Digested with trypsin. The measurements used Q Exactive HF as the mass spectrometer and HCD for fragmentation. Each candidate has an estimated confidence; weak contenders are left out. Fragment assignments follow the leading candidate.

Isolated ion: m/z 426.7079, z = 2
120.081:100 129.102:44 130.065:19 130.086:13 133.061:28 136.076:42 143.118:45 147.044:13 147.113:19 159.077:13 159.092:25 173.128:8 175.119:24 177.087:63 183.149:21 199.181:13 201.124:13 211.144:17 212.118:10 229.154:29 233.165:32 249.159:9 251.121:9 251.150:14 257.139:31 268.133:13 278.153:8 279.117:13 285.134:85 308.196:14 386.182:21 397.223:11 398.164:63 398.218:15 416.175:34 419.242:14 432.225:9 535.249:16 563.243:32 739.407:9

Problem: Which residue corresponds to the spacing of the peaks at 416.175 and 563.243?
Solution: The distance between the peaks is 147.068, which fits the residue mass of phenylalanine (F), 147.068.

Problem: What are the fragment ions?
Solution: 177.087: y2 +SA; 285.134: b2 +HF; 416.175: b3 +M; 563.243: b4 +F; 159.077: y2-H2O; 398.164: b3-H2O; 257.139: a2; 535.249: a4; 173.128: int(LS-CO); 201.124: int(LS); 251.121: int(FM-CO); 279.117: int(FM); 120.081: imm. F

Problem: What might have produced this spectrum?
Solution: HFMFLSA - 90%